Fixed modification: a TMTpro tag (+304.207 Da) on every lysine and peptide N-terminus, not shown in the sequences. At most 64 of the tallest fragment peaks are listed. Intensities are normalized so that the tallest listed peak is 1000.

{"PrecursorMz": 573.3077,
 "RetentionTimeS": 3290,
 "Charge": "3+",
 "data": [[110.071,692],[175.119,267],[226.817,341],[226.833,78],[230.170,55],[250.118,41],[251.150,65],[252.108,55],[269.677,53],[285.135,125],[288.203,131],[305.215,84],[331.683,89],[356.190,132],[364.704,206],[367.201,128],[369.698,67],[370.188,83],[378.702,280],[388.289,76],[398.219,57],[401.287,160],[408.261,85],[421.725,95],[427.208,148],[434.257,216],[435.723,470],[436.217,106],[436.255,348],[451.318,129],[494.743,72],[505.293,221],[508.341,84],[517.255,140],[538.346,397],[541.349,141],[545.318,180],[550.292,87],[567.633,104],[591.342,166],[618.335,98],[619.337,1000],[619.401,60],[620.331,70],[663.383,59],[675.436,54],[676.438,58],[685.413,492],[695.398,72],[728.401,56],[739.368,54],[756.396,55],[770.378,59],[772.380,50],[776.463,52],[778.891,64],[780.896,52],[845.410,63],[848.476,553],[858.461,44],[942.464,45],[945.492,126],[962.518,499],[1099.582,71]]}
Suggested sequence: EANHNYFHLLR - 0.99
Modified residues: only the fixed ones
Molecular formula: C72[13C]7H117N21[15N]2O20
Matched intensity: 69%
Bond coverage: 10 of 10
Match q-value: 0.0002
Observed mass: 1716.901 Da
Stretches of unproven order: none
Ions assigned: 175.12: y1 +R | 288.20: y2 +L | 401.29: y3 +L | 538.35: y4 +H | 269.68: y4++ | 685.41: y5 +F | 848.48: y6 +Y | 962.52: y7 +N | 1099.58: y8 +H | 550.29: y8++ | 367.20: y8+++ | 434.26: b1 +E | 505.29: b2 +A | 619.34: b3 +N | 756.40: b4 +H | 378.70: b4++ | 435.72: b5++ +N | 517.26: b6++ +Y | 945.49: y7-NH3 | 739.37: b4-NH3 | 369.70: b4-H2O++ | 370.19: b4-NH3++ | 427.21: b5-NH3++ | 591.34: a3 | 728.40: a4 | 567.63: precursor-NH3+++ | 251.15: internal-HL | 252.11: internal-NH | 285.14: internal-FH | 398.22: internal-FHL | 110.07: imm(H) | 305.22: tag ion

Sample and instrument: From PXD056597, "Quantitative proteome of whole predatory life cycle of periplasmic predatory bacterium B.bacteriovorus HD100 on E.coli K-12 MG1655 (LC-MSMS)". Species of origin: Bdellovibrio bacteriovorus HD100. Sample conditions: strain: HD100 and K-12 MG1655; material: cell pellet; genotype: wild type; medium: Ca/HEPES buffer. Enzymatic digestion was performed using trypsin. These spectra were measured on Orbitrap Fusion Lumos.